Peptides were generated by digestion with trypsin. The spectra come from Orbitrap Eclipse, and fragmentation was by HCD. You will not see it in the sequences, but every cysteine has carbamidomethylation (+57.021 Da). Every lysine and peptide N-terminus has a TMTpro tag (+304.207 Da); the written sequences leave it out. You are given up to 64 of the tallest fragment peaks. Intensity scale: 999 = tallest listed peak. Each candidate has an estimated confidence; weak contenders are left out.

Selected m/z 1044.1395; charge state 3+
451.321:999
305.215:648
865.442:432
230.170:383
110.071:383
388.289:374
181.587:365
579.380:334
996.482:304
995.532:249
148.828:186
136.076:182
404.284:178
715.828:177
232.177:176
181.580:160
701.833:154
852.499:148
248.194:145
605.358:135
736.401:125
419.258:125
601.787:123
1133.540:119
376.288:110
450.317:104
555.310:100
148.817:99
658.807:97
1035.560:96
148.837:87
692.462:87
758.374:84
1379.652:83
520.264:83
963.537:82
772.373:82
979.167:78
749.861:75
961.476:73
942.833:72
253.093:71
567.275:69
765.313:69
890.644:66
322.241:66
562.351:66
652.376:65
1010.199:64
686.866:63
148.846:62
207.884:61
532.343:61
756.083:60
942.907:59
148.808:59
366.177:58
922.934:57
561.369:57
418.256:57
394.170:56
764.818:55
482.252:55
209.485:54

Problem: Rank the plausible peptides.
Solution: VSNMEMHS(+79.97)NNIENIS(+79.97)NCIQK
Probability: 99%

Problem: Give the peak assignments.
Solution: 110.07 = immonium H, 305.22 = intact tag, 376.29 = a1, 404.28 = b1, 451.32 = y1, 561.37 = y2-H2O, 562.35 = y2-NH3, 567.28 = b7++, 579.38 = y2, 601.79 = b8-H3PO4++, 605.36 = b3, 658.81 = b9-H3PO4++, 692.46 = y3, 715.83 = b10-H3PO4++, 736.40 = b4, 764.82 = b10++, 765.31 = b10++ isotope, 772.37 = b11-H3PO4++, 852.50 = y4, 865.44 = b5, 942.91 = b13++, 996.48 = b6, 1035.56 = y6-H3PO4, 1133.54 = b7

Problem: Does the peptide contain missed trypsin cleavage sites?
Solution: None present.

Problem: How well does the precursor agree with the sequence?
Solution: The m/z calculates to 1044.1400, so the error is -0.5 ppm.